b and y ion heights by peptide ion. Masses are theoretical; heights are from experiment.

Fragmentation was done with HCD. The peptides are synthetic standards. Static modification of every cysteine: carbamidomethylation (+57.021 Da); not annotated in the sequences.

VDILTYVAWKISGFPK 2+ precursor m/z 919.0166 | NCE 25
[244.166:100] = y2
[804.450:67] = b7
[811.969:67] = y14++
[962.546:67] = y8
[1033.583:67] = y9
[1132.651:67] = y10
[1295.715:67] = y11

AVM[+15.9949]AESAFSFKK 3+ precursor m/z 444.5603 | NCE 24
[147.113:2] = y1
[171.113:15] = b2
[255.158:2] = y4++
[275.208:2] = y2
[318.148:5] = b3
[328.692:4] = y5++
[389.185:1] = b4
[407.727:3] = y7++
[422.276:3] = y3
[472.248:3] = y8++
[507.766:19] = y9++
[509.308:10] = y4
[518.228:1] = b5
[581.284:100] = y10++
[605.260:2] = b6
[630.818:7] = y11++
[656.377:8] = y5
[676.297:2] = b7
[727.414:2] = y6
[814.446:7] = y7
[943.488:4] = y8
[1014.525:2] = y9

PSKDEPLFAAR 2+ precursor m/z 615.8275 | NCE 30
[175.119:11] = y1
[185.092:15] = b2
[246.156:4] = y2
[313.187:14] = b3
[317.193:8] = y3
[428.214:19] = b4
[464.262:8] = y4
[523.785:54] = y9++
[557.257:21] = b5
[567.301:49] = y10++
[577.346:4] = y5
[674.398:100] = y6
[803.441:53] = y7
[914.462:3] = b8
[918.468:99] = y8
[1046.563:20] = y9
[1056.536:1] = b10
[1133.595:27] = y10

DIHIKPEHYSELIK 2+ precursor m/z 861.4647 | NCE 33
[147.113:7] = y1
[260.197:7] = y2
[366.177:100] = b3
[373.281:4] = y3
[479.261:26] = b4
[485.759:2] = b8++
[502.324:2] = y4
[558.290:2] = y9++
[567.291:4] = b9++
[589.356:5] = y5
[607.356:5] = b5
[610.807:5] = b10++
[622.338:2] = y10++
[675.328:26] = b11++
[678.880:1] = y11++
[731.870:23] = b12++
[747.409:14] = y12++
[752.419:5] = y6
[788.412:6] = b13++
[803.951:6] = y13++
[833.452:1] = b7
[889.478:6] = y7
[1018.520:2] = y8
[1115.573:42] = y9
[1133.574:2] = b9
[1220.606:1] = b10
[1243.668:24] = y10
[1349.648:3] = b11
[1356.752:11] = y11
[1462.733:3] = b12

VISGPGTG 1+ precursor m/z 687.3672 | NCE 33
[177.087:7] = y2
[213.160:11] = b2
[234.108:4] = y3
[300.192:2] = b3
[331.161:100] = y4
[357.213:3] = b4
[388.183:35] = y5
[475.215:23] = y6
[511.287:2] = b6
[588.299:3] = y7
[612.335:3] = b7

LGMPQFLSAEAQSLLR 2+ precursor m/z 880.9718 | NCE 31
[175.119:9] = y1
[288.203:5] = y2
[488.319:10] = y4
[616.378:6] = y5
[674.333:3] = b6
[687.415:19] = y6
[730.399:31] = y13++
[787.417:5] = b7
[795.919:6] = y14++
[816.457:19] = y7
[887.495:35] = y8
[974.527:100] = y9
[1087.611:53] = y10
[1234.679:63] = y11
[1362.738:12] = y12
[1459.790:20] = y13

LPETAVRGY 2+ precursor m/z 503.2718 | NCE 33
[182.081:15] = y1
[211.144:9] = b2
[239.103:1] = y2
[340.187:3] = b3
[395.204:6] = y3
[446.730:100] = y8++
[494.272:12] = y4
[565.309:18] = y5
[666.357:76] = y6
[795.400:71] = y7
[824.462:3] = b8
[892.452:31] = y8

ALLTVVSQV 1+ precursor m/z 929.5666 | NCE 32
[185.128:82] = b2
[246.145:7] = y2
[298.213:46] = b3
[333.177:14] = y3
[399.260:49] = b4
[432.245:6] = y4
[498.329:100] = b5
[597.397:67] = b6
[632.361:1] = y6
[684.429:19] = b7

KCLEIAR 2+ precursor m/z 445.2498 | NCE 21
[175.119:6] = y1
[246.156:2] = y2
[289.133:10] = b2
[359.240:6] = y3
[381.202:9] = y6++
[402.217:3] = b3
[488.283:11] = y4
[531.260:3] = b4
[601.367:37] = y5
[644.344:3] = b5
[715.381:3] = b6
[761.397:100] = y6